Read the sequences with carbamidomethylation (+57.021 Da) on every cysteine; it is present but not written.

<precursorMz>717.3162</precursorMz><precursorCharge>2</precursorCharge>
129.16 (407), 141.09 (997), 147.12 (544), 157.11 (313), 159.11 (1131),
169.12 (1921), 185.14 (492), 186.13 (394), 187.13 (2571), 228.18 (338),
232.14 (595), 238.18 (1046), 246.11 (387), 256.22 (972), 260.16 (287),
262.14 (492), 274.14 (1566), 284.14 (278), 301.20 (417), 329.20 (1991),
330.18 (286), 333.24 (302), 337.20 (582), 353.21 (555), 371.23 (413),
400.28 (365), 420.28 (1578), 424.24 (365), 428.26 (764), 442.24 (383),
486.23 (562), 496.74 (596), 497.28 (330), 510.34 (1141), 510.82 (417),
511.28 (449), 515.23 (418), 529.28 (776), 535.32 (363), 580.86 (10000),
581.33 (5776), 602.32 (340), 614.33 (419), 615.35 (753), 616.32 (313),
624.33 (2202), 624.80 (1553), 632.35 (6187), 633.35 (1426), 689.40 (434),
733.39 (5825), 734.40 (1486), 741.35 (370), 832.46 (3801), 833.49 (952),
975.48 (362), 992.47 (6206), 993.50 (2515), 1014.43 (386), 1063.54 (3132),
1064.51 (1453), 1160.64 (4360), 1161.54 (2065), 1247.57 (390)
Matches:
#1 DASPACVTPDSADK - 99%
Formula: C57H92N16O25S; Bond coverage: 12 of 13; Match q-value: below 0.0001; Order not fixed by the main ion series: D1-A2
What each peak is: 147.12 y1 +K | 262.14 y2 +D | 333.24 y3 +A | 420.28 y4 +S | 535.32 y5 +D | 632.35 y6 +P | 733.39 y7 +T | 832.46 y8 +V | 992.47 y9 +C | 496.74 y9++ | 1063.54 y10 +A | 1160.64 y11 +P | 580.86 y11++ | 1247.57 y12 +S | 624.33 y12++ | 187.13 b2 +DA | 274.14 b3 +S | 371.23 b4 +P | 442.24 b5 +A | 602.32 b6 +C | 1014.43 b10 | 129.16 y1-H2O | 614.33 y6-H2O | 975.48 y9-NH3 | 169.12 b2-H2O | 256.22 b3-H2O | 353.21 b4-H2O | 424.24 b5-H2O | 159.11 a2 | 246.11 a3 | 633.35 y6 isotope | 734.40 y7 isotope | 833.49 y8 isotope | 993.50 y9 isotope | 1064.51 y10 isotope | 1161.54 y11 isotope

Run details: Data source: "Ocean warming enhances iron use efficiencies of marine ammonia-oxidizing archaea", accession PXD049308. The biological source of the sample is Nitrosopumilus maritimus SCM1. The sample: strain: SCM1; material: whole cells; medium: trace metal clean medium with 1 mM ammonia. Proteins were proteolysed with trypsin. Spectra from Orbitrap Fusion. MS2 resolution: low (0.5 m/z tolerance).